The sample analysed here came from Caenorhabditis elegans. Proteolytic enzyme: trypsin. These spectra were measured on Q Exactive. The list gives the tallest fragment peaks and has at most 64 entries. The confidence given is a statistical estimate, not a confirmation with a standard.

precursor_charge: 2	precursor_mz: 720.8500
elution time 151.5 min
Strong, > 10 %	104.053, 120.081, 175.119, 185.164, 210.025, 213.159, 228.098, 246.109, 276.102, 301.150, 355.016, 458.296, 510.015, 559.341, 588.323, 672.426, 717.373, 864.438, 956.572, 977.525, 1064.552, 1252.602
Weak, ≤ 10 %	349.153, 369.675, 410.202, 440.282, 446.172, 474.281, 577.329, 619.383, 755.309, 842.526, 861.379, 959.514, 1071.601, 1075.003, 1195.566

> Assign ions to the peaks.
M immonium = 104.053 | F immonium = 120.081 | y1 = 175.119 | b3-H2O = 228.098 | b3 = 246.109 | internal-SGM = 276.102 | b5-H2O = 446.172 | y3 = 474.281 | y4 = 588.323 | y5 = 717.373 | y6 = 864.438 | y7-H2O = 959.514 | y7 = 977.525 | y8 = 1064.552 | y10 = 1252.602

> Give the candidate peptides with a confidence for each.
TSGMSIFENWLR
Conf.: almost certain
Next best: none

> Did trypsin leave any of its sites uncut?
None present.

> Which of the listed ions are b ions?
b3.